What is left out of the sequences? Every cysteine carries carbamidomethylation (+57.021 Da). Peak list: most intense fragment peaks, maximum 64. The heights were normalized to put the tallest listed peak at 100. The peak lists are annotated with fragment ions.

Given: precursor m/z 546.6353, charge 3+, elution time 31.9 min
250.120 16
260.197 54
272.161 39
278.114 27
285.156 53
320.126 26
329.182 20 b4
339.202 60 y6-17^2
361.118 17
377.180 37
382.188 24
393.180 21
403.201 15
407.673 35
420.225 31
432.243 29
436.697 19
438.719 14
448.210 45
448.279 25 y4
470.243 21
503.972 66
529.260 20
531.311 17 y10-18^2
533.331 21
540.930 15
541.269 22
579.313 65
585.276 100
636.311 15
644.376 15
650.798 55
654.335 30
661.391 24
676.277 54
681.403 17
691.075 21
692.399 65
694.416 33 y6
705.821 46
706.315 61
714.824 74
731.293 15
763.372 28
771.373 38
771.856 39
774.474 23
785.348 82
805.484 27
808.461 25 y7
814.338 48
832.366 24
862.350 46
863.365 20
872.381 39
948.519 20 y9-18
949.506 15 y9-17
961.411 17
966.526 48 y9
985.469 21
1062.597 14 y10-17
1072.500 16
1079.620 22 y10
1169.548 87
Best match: GVTAVMIGTNFVTVTK (90%)
Modified residues: none
Formula: C73H124N18O22S
Error: -1.1 ppm
Bond coverage: 6 of 15
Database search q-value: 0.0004
Protein match: NifU family protein (MXAN_6021, Q1CZL7)
Position in protein: 53-68
Taxon: Myxococcus xanthus
Apparently also in the isolation window: RDESMGWLQSIVSK (3+), giving y5 533.33, y6 661.39, b6 676.28, y7 774.47, b7 862.35

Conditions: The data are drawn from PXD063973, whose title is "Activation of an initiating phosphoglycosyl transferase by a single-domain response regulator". Sample species: Myxococcus xanthus DK 1622. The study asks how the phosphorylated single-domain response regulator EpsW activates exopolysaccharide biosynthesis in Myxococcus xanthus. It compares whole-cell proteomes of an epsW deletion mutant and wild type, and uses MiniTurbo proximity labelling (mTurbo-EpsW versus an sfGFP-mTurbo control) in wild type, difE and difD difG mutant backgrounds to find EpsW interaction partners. Enzyme: trypsin. Instrument used: Orbitrap Exploris 480. Fragmentation used: HCD.